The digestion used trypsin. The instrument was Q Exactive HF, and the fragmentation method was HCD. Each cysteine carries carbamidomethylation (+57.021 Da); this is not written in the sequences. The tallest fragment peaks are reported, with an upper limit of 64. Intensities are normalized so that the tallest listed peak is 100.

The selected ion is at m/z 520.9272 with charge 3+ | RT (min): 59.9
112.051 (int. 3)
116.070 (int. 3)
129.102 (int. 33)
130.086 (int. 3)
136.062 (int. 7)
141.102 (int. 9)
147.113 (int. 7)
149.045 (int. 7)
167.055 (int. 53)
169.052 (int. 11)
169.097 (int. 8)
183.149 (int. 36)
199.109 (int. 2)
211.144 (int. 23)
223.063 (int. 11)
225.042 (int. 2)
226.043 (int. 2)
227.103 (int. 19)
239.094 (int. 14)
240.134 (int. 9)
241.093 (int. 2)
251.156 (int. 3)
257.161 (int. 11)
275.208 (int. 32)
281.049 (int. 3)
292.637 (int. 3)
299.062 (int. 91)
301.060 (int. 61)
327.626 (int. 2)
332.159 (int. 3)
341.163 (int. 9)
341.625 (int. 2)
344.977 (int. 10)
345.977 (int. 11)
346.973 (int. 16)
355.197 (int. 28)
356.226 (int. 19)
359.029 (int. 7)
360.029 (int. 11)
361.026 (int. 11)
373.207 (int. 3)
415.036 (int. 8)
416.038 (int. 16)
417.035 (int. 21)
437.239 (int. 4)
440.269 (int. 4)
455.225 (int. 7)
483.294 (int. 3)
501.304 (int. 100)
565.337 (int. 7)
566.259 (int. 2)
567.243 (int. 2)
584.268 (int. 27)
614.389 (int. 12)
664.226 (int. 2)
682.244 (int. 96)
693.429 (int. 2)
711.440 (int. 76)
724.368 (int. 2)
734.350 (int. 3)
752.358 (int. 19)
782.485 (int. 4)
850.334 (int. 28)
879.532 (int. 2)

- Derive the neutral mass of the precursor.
  1559.760 Da [(m/z − 1.00728) × 3].

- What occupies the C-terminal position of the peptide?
  Lysine, symbol K.

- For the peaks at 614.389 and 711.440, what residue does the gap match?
  A difference of 97.051 is observed; it matches proline (P), residue mass 97.053.

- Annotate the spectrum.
  * 147.113 = y1 +K
* 275.208 = y2 +K
* 501.304 = y4 +PE
* 251.156 = y4 2+
* 614.389 = y5 +L
* 711.440 = y6 +P
* 356.226 = y6 2+
* 782.485 = y7 +A
* 879.532 = y8 +P
* 440.269 = y8 2+
* 257.161 = b2 +KQ
* 682.244 = b5 +S(+79.97)EE
* 341.625 = b5 2+
* 850.334 = b7 +PA
* 129.102 = y1-H2O
* 130.086 = y1-NH3
* 483.294 = y4-H2O
* 693.429 = y6-H2O
* 240.134 = b2-NH3
* 455.225 = b4-H3PO4
* 584.268 = b5-H3PO4
* 292.637 = b5-H3PO4 2+
* 341.163 = b6-H3PO4 2+
* 752.358 = b7-H3PO4
* 141.102 = internal PA-CO
* 169.097 = internal PA
* 183.149 = internal PL-CO
* 199.109 = internal EP-CO
* 211.144 = internal PL
* 227.103 = internal EP
* 355.197 = internal PEK
* 437.239 = internal PLPE
* 565.337 = internal PLPEK

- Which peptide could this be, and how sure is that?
  KQS(+79.97)EEPAPLPEKK
Probability: 0.99

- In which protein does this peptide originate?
  Pre-mRNA-splicing factor CWC22 homolog (let-858, Q17336), residues 136 to 148.

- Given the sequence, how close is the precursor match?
  Calc. m/z 520.9272, error +0.1 ppm.

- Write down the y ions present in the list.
  y1, y2, y4, y5, y6, y7 and y8.

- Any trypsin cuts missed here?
  2 altogether: after K1 and K12.